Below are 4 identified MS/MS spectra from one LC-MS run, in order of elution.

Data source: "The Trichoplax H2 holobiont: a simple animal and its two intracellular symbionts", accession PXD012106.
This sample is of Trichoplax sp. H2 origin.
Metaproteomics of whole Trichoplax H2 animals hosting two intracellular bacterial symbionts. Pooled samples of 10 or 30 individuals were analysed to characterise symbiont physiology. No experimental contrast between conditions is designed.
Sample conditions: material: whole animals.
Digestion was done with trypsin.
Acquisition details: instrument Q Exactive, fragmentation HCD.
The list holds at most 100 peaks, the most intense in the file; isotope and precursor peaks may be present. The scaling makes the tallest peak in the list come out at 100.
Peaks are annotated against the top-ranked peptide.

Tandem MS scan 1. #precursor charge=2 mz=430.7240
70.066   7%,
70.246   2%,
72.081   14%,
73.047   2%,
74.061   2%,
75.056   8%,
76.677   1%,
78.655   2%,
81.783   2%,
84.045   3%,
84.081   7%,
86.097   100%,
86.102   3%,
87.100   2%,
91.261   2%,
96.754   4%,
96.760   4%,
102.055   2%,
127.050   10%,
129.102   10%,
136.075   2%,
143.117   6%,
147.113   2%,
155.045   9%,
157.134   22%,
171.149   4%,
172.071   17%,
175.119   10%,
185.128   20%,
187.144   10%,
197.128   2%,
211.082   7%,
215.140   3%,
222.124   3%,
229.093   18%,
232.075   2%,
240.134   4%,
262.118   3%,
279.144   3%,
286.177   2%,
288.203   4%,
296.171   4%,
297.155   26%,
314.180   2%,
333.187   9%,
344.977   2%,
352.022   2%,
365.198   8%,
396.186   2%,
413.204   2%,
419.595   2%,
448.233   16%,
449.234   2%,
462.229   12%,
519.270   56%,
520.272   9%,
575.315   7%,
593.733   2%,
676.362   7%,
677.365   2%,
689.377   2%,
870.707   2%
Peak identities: immonium L/I = 86.097 | immonium L/I iso1 = 87.100 | b(2)-NH3+ = 155.045 | b(2)+ = 172.071 | y(1)+ = 175.119 | b(3)-H2O+ = 211.082 | b(3)+ = 229.093 | internal-AC[Carbamidomethyl] = 232.075 | y(2)+ = 288.203 | b(5)-NH3+ = 396.186 | y(3)+ = 448.233 | y(3)+ iso1 = 449.234 | y(4)+ = 519.270 | y(4)+ iso1 = 520.272 | y(6)+ = 689.377
Leading candidate: GNGIAC[Carbamidomethyl]IR (0.99)
Probable co-eluting peptide: LATLEGTR (2+), giving b(2)+ = 185.128 | b(3)+ = 286.177 | y(3)+ = 333.187 | y(4)+ = 462.229 | y(5)+ = 575.315 | y(6)+ = 676.362

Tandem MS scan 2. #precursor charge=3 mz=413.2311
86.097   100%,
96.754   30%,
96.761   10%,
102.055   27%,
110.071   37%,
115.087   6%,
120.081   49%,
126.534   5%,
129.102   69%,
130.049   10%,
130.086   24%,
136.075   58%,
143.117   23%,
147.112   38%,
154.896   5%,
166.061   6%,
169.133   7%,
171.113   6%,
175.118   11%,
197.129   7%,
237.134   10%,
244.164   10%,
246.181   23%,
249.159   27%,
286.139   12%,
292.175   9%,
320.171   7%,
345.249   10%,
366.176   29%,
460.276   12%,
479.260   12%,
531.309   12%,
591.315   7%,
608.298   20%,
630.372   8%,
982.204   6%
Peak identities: immonium L/I = 86.097 | immonium E = 102.055 | immonium H = 110.071 | y(1)-H2O+ = 129.102 | y(1)-NH3+ = 130.086 | internal-VA-CO = 143.117 | y(1)+ = 147.112 | internal-VA = 171.113 | b(2)+ = 237.134 | y(2)+ = 246.181 | internal-VAD = 286.139 | y(3)+ = 345.249 | b(3)+ = 366.176 | y(4)+ = 460.276 | b(4)+ = 479.260 | y(5)+ = 531.309 | b(5)+ = 608.298
Leading candidate: VHELEVADVVK (0.99)

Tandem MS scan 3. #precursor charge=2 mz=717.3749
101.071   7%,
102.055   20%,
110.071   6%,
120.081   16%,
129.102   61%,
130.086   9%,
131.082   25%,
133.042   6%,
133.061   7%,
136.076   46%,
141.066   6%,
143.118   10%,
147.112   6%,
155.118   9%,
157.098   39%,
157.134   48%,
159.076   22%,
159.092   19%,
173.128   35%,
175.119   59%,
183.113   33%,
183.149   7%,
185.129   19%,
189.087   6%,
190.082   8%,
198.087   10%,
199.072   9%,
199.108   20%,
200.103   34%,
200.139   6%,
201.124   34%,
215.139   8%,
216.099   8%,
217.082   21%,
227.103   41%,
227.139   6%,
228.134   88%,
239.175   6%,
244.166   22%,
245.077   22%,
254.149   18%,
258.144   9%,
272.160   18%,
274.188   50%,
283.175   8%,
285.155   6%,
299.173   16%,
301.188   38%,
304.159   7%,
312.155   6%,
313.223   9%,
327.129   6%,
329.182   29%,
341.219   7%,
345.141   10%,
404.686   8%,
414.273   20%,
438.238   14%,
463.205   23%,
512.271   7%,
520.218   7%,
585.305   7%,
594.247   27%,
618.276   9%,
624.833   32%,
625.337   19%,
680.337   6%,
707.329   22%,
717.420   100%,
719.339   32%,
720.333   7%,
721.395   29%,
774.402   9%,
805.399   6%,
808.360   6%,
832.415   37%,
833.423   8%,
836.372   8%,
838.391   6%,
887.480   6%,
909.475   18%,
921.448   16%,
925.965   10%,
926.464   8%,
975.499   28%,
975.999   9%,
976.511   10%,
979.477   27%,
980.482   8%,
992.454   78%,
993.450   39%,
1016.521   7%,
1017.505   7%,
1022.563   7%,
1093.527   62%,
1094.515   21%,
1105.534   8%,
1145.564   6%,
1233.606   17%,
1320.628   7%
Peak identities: immonium F = 120.081 | a(2)+ = 129.102 | b(2)+ = 157.098 | y(1)+ = 175.119 | a(3)+ = 200.139 | b(3)+ = 228.134 | y(2)+ = 274.188 | internal-AIN = 299.173 | a(4)+ = 313.223 | internal-LTN = 329.182 | b(4)+ = 341.219 | b(5)-NH3+ = 438.238 | b(6)-NH3+ = 585.305 | y(5)+ = 618.276 | y(6)+ = 719.339 | y(7)+ = 832.415 | y(7)+ iso1 = 833.423 | y(8)+ = 979.477 | y(8)+ iso1 = 980.482 | y(9)+ = 1093.527
Leading candidate: GVAINFLTNDDVR (0.99)

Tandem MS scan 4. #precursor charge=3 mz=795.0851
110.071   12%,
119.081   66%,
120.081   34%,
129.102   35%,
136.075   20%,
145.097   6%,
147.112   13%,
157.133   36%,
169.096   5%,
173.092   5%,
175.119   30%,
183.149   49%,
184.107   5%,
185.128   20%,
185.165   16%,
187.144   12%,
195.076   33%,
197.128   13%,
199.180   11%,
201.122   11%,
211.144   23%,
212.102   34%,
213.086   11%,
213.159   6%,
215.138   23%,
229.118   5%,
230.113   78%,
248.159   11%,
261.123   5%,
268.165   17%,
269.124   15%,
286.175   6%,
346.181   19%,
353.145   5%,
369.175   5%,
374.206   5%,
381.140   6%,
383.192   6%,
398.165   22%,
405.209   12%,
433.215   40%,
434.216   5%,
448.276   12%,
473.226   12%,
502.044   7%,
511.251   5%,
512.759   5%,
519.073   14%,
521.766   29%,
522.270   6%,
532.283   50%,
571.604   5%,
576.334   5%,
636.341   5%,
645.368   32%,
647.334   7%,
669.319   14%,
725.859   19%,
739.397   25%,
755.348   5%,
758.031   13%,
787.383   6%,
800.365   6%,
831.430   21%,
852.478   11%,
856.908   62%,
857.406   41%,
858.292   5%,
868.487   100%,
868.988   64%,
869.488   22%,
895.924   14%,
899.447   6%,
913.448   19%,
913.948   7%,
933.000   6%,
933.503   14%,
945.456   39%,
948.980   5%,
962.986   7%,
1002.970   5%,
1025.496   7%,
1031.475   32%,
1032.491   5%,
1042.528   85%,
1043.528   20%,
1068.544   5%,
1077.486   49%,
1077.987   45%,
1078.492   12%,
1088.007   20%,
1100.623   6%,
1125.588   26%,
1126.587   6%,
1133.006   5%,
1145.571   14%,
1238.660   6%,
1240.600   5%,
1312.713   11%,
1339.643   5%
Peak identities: y(1)-H2O+ = 129.102 | immonium Y = 136.075 | y(1)+ = 147.112 | a(2)+ = 157.133 | b(2)+ = 185.128 | y(2)+ = 248.159 | b(3)-H2O+ = 268.165 | b(3)+ = 286.175 | y(4)+ = 448.276 | b(6)-H2O+ = 511.251 | y(5)+ = 576.334 | y(6)+ = 739.397 | b(8)-NH3+ = 755.348 | y(7)+ = 852.478 | b(10)+ = 1032.491 | y(9)+ = 1068.544 | b(11)+ = 1145.571 | y(11)+ = 1238.660
Leading candidate: ALTADGDKPYIIGSELYQSLTK (0.90)